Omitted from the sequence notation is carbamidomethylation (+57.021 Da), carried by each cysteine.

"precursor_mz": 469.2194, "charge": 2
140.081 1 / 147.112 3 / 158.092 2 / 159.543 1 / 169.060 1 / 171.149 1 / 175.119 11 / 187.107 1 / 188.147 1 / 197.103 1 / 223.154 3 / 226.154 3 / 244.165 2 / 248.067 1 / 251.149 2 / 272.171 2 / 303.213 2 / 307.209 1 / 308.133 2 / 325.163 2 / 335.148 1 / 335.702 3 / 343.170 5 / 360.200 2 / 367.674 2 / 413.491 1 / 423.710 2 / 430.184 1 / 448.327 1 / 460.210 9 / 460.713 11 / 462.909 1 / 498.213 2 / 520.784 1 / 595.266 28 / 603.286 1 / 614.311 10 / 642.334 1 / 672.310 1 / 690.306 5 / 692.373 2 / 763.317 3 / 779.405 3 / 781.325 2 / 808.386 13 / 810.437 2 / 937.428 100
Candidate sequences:
- EGRPYCR [0.99]
Elemental formula: C38H60N14O12S; Taxon: Homo sapiens
Matched peaks: y1-NH3 = 158.092, b2-H2O = 169.060, y1 = 175.119, b3-H2O = 325.163, y2 = 335.148, b3 = 343.170, y5-NH3²⁺ = 367.674, precursor-H2O²⁺ = 460.210, y3 = 498.213, y4 = 595.266, b5 = 603.286, b6 = 763.317, y6 = 808.386, precursor = 937.428

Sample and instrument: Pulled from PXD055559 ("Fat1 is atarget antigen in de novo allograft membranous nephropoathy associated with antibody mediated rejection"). The sample originates from Homo sapiens. The sample: material: kidney allograft glomeruli (laser-microdissected, FFPE). The sample was digested using trypsin. Note that the instrument was Q Exactive.